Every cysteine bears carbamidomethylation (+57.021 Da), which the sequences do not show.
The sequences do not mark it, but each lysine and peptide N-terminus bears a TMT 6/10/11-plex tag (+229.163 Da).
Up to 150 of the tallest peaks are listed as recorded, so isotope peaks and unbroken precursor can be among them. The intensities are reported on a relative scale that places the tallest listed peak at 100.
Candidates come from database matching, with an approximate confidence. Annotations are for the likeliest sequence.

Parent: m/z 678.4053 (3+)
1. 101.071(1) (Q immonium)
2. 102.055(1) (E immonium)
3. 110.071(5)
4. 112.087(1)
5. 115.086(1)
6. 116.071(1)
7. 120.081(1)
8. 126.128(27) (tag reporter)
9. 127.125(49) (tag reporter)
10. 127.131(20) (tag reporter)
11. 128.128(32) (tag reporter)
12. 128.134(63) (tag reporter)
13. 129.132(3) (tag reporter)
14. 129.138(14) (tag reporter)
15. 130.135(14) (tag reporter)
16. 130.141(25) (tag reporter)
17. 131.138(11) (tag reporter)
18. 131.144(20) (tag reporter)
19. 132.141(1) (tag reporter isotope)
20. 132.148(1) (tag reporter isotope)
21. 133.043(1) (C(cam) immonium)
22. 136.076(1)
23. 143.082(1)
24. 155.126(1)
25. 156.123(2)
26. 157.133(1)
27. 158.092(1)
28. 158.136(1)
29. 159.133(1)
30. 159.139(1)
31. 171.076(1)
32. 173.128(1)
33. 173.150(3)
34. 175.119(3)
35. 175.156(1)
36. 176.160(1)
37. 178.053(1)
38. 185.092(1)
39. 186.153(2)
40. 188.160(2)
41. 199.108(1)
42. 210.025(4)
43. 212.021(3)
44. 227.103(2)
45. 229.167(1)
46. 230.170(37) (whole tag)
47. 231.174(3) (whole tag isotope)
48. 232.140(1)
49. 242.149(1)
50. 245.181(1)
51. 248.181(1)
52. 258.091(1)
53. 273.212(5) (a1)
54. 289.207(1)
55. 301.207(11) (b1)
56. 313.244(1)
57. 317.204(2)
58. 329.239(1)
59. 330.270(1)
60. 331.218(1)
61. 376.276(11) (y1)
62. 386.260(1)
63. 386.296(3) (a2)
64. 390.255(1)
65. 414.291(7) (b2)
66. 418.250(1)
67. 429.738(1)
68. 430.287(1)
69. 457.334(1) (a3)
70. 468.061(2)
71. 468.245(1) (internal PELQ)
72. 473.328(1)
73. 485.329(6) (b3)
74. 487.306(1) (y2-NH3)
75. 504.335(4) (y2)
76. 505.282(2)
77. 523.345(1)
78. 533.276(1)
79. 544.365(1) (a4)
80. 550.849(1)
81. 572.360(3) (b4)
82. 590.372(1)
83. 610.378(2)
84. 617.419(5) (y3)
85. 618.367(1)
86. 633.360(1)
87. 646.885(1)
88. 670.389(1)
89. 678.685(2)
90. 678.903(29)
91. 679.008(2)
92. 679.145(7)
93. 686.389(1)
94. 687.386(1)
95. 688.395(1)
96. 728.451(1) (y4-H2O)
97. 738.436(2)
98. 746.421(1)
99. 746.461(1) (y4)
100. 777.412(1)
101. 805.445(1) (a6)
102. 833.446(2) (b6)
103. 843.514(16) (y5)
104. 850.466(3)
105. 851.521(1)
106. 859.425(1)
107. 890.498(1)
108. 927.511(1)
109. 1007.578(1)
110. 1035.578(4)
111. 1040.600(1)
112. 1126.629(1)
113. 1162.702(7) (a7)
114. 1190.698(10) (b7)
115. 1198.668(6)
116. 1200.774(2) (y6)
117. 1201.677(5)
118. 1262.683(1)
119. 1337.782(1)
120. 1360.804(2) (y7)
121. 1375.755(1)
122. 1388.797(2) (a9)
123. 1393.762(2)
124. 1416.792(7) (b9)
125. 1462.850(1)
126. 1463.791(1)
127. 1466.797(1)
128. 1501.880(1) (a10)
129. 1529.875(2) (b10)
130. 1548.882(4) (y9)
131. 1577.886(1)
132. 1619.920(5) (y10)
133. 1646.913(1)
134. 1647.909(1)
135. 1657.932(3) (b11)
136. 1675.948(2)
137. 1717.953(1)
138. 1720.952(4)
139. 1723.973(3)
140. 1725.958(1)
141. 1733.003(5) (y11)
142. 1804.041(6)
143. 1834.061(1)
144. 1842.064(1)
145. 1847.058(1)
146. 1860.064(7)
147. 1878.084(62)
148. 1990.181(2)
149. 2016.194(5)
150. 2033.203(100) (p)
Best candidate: ALASTCKPELQK (prob. 0.99)
Modifications: only the fixed ones | Chemical formula: C81[13C]12H160N19[15N]3O25S | Calculated monoisotopic mass: 2032.1959 Da | Error: -0.9 ppm | Bonds covered: 11 of 11 | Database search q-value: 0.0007 | Source protein: Protein Niban 1 (NIBAN1, Q9BZQ8)

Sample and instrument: Sample: Homo sapiens. Sample details: material: esophageal biopsy; multiplexed: Barrett's esophagus, paired adjacent normal and non-Barrett's control biopsies. The enzyme used for digestion was trypsin. The spectra were recorded on Q Exactive HF-X. Fragments with a clear isotope pattern were recalculated as singly charged ions.